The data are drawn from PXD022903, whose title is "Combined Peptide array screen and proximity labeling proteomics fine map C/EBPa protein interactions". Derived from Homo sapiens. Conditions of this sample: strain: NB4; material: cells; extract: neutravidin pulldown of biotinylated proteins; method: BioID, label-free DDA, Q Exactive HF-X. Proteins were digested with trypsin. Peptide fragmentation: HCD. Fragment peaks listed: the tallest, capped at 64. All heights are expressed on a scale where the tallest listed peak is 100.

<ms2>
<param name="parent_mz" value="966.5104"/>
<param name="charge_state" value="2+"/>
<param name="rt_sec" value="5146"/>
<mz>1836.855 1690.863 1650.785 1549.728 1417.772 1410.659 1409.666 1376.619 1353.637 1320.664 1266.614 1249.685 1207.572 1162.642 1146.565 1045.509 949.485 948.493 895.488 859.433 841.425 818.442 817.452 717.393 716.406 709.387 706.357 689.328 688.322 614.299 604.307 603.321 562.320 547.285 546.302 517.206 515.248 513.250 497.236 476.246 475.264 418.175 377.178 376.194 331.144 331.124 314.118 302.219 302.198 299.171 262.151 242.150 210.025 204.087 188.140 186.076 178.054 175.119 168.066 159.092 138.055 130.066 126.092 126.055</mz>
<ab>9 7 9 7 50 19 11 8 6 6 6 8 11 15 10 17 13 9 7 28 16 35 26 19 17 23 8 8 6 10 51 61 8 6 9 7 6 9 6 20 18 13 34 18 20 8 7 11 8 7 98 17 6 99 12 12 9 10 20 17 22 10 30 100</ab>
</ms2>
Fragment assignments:
  562.320 y(5)
  709.387 y(6)
  895.488 y(8)
  1162.642 y(11)
  1249.685 y(12)
  1417.772 y(14)
  1690.863 y(17)
  242.150 b(2)
  299.171 b(3)
  515.248 b(5)
  497.236 b(5)-H2O
Match: IQGSEPASGPLSVFTSLNK (fairly confident)
Modified residues: none
Formula: C85H138N22O29
Calculated mass: 1931.0000 Da
Mass error: +3.2 ppm
Matched intensity: 13%
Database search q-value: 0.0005
From protein: Isoform 2 of Nuclear receptor subfamily 2 group C member 2 (NR2C2, P49116-2)
Location: 23-41
Protein's organism: Homo sapiens
Observed mass: 1931.006 Da